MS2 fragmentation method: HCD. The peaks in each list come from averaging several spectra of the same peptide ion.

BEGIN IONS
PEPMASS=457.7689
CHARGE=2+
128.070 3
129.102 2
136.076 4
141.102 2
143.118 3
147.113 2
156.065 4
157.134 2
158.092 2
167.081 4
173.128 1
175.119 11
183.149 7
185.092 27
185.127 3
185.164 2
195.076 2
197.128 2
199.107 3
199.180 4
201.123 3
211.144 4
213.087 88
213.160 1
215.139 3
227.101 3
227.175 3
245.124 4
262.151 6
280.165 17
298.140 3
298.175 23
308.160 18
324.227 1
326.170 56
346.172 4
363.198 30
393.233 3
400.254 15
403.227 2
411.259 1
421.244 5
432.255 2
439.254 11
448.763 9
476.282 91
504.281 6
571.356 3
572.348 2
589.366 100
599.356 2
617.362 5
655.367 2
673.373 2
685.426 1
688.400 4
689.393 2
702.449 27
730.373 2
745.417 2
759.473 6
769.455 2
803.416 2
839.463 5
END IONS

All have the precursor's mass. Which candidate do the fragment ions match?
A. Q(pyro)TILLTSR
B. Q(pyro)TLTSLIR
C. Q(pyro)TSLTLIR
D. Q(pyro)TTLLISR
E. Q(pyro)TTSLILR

Best fit: A

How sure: 99%
Interpreted peaks: y1-NH3+ at 158.092, y1+ at 175.119, a2+ at 185.092, b2-H2O+ at 195.076, int(TI-H2O) at 197.128, int(IL-CO) at 199.180, b2+ at 213.087, int(TI) at 215.139, int(IL) at 227.175, y2-NH3+ at 245.124, y2+ at 262.151, a3+ at 298.175, b3-H2O+ at 308.160, b3+ at 326.170, y3-NH3+ at 346.172, y3+ at 363.198, a4+ at 411.259, b4-H2O+ at 421.244, b4+ at 439.254, p-H2O++ at 448.763, y4+ at 476.282, y5-H2O+ at 571.356, y5+ at 589.366, y6-NH3+ at 685.426, y6+ at 702.449